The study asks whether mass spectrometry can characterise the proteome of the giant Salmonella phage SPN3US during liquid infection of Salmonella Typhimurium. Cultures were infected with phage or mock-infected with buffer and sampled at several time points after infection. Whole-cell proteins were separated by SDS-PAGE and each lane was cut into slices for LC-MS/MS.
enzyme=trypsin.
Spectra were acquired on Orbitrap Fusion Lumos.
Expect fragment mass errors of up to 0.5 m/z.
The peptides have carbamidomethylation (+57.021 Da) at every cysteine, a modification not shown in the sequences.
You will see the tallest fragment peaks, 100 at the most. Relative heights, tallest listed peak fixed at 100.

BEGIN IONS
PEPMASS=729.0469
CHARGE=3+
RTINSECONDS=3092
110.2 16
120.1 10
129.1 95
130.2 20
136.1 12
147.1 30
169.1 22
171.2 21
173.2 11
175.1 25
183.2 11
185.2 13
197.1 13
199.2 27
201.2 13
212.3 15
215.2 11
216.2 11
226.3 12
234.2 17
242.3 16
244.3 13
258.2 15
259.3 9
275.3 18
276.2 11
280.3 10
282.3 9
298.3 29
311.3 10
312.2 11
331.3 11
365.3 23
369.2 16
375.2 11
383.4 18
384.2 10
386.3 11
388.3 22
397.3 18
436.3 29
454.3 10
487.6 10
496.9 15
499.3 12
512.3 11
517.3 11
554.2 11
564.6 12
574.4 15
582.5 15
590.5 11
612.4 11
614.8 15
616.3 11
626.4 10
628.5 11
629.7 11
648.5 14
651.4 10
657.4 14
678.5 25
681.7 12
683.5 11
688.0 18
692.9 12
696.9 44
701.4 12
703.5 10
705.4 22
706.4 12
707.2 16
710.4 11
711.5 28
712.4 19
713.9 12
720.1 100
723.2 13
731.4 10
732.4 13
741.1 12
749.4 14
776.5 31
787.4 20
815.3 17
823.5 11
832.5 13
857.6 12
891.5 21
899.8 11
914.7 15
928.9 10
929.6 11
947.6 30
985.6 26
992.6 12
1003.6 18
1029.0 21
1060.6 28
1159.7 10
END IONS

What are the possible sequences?
KSIGLIHQDNSTDAMGEIKK (prob. 99%)

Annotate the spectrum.
129.1: y1-H2O | 776.5: y7 | 147.1: y1 | 985.6: y18^2 | 388.3: y3 | 705.4: y6 | 1029.0: y19^2 | 891.5: y8 | 787.4: y14^2 | 275.3: y2 | 110.2: immonium H | 574.4: y5 | 496.9: b9^2 or y9^2 | 258.2: y2-NH3 | 749.4: b7 | 741.1: b14^2 | 992.6: b9 or y9 | 706.4: y6+i | 612.4: b6 | 386.3: b4 | 312.2: b3-NH3 | 517.3: y4 | 311.3: b3-H2O | 928.9: y17^2

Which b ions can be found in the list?
b4, b6, b7 and b14.